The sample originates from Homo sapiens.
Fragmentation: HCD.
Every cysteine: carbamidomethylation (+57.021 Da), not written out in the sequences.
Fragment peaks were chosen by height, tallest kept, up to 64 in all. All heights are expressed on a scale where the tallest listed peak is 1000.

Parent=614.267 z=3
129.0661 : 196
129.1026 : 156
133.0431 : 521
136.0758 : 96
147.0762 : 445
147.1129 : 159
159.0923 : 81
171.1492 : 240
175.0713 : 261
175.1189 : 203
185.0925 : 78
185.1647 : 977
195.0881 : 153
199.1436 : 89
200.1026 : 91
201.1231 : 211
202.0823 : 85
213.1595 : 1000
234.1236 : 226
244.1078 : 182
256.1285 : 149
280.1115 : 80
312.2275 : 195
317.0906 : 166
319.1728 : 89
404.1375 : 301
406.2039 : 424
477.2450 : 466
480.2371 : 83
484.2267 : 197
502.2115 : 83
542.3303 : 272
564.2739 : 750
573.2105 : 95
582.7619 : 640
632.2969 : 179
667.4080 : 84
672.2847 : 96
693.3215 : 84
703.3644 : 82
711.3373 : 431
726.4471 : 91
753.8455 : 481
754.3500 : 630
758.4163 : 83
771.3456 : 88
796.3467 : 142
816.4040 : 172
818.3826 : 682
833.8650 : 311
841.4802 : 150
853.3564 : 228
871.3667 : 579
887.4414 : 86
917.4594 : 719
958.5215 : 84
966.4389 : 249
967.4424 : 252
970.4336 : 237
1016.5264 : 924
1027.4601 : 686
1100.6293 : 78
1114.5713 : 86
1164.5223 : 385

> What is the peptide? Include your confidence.
SSCGWVHGVCFSASGSR, firm, 99%

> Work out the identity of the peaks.
133.0431 -> immonium C(cam); 147.0762 -> a2; 159.0923 -> immonium W; 175.0713 -> b2; 175.1189 -> y1; 317.0906 -> b3-H2O; 319.1728 -> y3; 404.1375 -> internal CGW; 406.2039 -> y4; 477.2450 -> y5; 480.2371 -> internal GWVH; 564.2739 -> y6; 582.7619 -> y11 2+; 632.2969 -> y12 2+; 693.3215 -> y7-H2O; 711.3373 -> y7; 753.8455 -> y14 2+; 754.3500 -> y14 2+ M+1; 833.8650 -> y15 2+; 970.4336 -> b9; 1027.4601 -> y10; 1164.5223 -> y11

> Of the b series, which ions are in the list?
b2 and b9.

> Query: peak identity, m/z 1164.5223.
mz=1164.5223; ion=y11; description=the last 11 residues (HGVCFSASGSR), charge 1+